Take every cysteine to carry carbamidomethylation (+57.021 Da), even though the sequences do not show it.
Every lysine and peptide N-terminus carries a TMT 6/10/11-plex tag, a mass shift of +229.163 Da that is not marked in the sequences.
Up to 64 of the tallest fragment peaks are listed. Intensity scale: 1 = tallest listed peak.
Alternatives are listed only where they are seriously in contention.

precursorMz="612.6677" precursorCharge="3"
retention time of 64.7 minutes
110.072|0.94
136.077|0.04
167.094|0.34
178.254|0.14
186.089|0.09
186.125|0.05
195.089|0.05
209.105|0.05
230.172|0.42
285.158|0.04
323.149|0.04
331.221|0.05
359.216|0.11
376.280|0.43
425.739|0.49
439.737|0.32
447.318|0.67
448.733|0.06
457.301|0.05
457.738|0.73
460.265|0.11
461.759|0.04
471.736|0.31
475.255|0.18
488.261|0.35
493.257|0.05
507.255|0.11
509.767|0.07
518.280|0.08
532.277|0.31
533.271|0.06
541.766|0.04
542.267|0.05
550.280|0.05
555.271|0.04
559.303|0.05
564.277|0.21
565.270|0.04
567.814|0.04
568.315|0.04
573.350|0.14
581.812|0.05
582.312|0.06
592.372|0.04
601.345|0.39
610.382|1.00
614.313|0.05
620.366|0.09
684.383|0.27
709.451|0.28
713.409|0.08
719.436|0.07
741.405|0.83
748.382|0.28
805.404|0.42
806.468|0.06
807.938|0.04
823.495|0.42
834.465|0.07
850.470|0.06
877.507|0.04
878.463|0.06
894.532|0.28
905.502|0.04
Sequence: EELM[+15.9949]GHANVYAK (99%)
Mods: oxidation on M4 | Chemical formula: C75[13C]8H132N18[15N]2O24S | Mass error: +8.7 ppm | Share of listed intensity explained: 72% | Cleavages seen: 11 of 11 | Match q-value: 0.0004 | Measured neutral mass: 1834.981 Da | Residues whose order the peaks leave open: none
Assignments:
ion	m/z
y3	610.382
immonium H	110.072
b5-CH4SO	741.405
y2	447.318
y1	376.280
y5	823.495
b5	805.404
tag ion	230.172
b3	601.345
b2	488.261
internal GH-CO	167.094
b6++	471.736
y6	894.532
y4	709.451
b4	748.382
b4-CH4SO	684.383
b8++	564.277
a3	573.350
b7++	507.255
a2	460.265
b1	359.216
internal AN	186.089
y5-NH3	806.468
b6-CH4SO	878.463
internal HA	209.105
a1	331.221
internal GH	195.089
immonium Y	136.077
y6-NH3	877.507
internal HAN	323.149
internal ANV	285.158
b8-H2O++	555.271
y3-H2O	592.372

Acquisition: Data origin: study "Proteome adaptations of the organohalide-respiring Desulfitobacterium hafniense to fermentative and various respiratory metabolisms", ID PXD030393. Organism(s): Desulfitobacterium hafniense DCB-2. Sample details: strain: DCB-2; material: cells; extract: OFF-Gel peptide fraction; fraction: 04. Enzymatic digestion was performed using trypsin. Measured on Orbitrap Fusion Lumos (HCD).